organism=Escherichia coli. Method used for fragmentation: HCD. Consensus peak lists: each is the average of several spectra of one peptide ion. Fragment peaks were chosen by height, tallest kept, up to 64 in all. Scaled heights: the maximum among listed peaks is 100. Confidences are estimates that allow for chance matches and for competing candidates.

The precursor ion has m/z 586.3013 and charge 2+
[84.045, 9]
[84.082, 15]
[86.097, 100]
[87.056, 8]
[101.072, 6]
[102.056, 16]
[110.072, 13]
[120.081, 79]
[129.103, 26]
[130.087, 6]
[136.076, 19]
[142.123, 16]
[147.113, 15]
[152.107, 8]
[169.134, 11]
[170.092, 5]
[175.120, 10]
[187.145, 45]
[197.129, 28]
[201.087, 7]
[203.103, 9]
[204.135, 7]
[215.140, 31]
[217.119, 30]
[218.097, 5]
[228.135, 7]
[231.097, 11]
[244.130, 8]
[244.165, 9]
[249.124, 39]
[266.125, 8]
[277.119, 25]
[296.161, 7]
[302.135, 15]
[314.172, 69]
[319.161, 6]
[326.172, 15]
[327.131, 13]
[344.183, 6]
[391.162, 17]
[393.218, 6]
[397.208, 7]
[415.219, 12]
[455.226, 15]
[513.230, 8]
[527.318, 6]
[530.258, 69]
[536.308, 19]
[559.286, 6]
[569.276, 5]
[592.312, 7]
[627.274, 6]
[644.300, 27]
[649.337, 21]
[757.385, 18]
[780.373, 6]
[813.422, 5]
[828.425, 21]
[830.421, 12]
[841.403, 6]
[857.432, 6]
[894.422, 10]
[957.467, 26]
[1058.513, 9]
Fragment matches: 147.11: y1 | 319.16: y2 | 530.26: y4 | 644.30: y5 | 757.39: y6 | 828.43: y7 | 957.47: y8 | 1058.51: y9 | 215.14: b2 | 344.18: b3 | 415.22: b4 | 129.10: y1-H2O | 130.09: y1-NH3 | 302.14: y2-NH3 | 513.23: y4-NH3 | 627.27: y5-NH3 | 197.13: b2-H2O | 326.17: b3-H2O | 397.21: b4-H2O | 187.15: a2 | 201.09: internal-EA | 203.10: internal-TE-CO | 228.14: internal-LN | 231.10: internal-TE | 296.16: internal-EAL-H2O | 314.17: internal-EAL | 84.05: Imm-E-H2O | 84.08: Imm-K-NH3 | 86.10: Imm-L/I | 87.06: Imm-N | 102.06: Imm-E
What it could be:
1. LTEALNPND(+57.02)K: 60%
2. LTEALNPNDKG: 35%